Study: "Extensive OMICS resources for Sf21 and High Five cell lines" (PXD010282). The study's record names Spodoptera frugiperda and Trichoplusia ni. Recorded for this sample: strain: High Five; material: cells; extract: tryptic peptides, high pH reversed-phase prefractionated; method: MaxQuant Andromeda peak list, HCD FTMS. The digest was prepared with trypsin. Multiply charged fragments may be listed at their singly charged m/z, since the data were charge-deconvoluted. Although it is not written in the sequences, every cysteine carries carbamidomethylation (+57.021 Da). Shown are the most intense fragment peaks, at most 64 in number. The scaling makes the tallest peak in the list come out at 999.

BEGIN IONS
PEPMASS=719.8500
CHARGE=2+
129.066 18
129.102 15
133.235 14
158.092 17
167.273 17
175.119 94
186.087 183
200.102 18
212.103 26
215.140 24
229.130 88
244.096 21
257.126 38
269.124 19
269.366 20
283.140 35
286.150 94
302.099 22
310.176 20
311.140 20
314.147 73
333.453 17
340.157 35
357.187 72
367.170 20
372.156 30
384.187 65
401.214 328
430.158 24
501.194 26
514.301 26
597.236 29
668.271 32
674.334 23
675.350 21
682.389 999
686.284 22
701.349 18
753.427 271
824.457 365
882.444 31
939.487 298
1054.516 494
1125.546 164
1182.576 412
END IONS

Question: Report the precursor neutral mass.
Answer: Evaluating 2 × (m/z − 1.00728) gives 1437.685 Da.

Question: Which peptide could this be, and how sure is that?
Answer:
* AGGAGADDAAPALPER, probability 99%

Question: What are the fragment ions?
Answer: y6+ (682.389) | y10+ (1054.516) | y12+ (1182.576) | y8+ (824.457) | y3+ (401.214) | y9+ (939.487) | y7+ (753.427) | b3+ (186.087) | y11+ (1125.546) | y2-H2O+ (286.150) | y1+ (175.119) | a4+ (229.130) | b5+ (314.147) | y3-NH3+ (384.187) | b4+ (257.126) | b9-H2O+ (668.271) | b8-H2O+ (597.236) | y4+ (514.301) | internal ADD (302.099) | b9+ (686.284) | b6-H2O+ (367.170) | internal AGA (200.102) | b2+ (129.066) | a3+ (158.092)

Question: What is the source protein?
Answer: PH and SEC7 domain-containing protein 1 (LOC113500805, A0A7E5WA32, Trichoplusia ni), residues 957 to 972.

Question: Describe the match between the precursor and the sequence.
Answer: m/z calculated: 719.8497. Resulting error: +0.4 ppm.

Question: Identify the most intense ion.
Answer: The signal at m/z 682.389 corresponds to y6+, namely the last 6 residues (PALPER), charge 1+.